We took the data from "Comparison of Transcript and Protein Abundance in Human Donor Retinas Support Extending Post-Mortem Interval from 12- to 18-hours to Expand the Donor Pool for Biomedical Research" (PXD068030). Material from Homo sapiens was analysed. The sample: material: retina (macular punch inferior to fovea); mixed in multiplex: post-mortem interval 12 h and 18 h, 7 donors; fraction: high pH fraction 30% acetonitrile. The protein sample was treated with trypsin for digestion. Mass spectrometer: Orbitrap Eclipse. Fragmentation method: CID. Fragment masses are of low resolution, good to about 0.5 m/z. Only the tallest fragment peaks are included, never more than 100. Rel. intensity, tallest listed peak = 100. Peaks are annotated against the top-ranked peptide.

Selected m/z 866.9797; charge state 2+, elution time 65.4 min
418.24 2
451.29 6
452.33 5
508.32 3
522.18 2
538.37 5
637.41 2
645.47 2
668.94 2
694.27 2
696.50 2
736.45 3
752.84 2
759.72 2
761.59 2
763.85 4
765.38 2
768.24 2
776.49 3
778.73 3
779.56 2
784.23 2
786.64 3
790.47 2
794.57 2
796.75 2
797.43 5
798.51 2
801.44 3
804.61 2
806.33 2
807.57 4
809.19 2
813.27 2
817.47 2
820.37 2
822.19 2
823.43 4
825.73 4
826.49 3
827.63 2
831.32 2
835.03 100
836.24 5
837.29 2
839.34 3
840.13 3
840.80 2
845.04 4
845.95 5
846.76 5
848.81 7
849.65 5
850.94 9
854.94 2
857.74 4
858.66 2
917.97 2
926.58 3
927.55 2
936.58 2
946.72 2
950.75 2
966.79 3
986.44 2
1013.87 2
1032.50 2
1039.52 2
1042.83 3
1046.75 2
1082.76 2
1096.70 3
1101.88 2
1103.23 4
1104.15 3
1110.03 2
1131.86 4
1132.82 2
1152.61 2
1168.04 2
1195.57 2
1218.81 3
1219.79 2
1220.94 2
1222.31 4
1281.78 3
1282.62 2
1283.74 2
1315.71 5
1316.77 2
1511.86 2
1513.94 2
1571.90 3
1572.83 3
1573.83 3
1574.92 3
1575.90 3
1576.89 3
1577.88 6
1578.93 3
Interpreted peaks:
| m/z | ion |
|---|---|
| 451.29 | y1 |
| 538.37 | y2 |
| 797.43 | y4 |
| 798.51 | y4 M+1 |
| 807.57 | b4 |
| 926.58 | y5 |
| 936.58 | b5 |
| 1039.52 | y6 |
| 1096.70 | b6 |
| 1195.57 | b7 |
| 1281.78 | y8 |
Best hit: (+304.21)-M(+15.99)ELLEC(+57.02)VSK(+304.21)
Certainty: probable
Chemical formula: C62[13C]14H131N13[15N]4O23S2
Bond coverage: 7 of 8
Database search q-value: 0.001
From protein: Retinoschisin (RS1, O15537)
Location: 214-222
Protein's organism: Homo sapiens
Neutral mass: 1731.945 Da
Order not fixed by the main ion series: E2-L3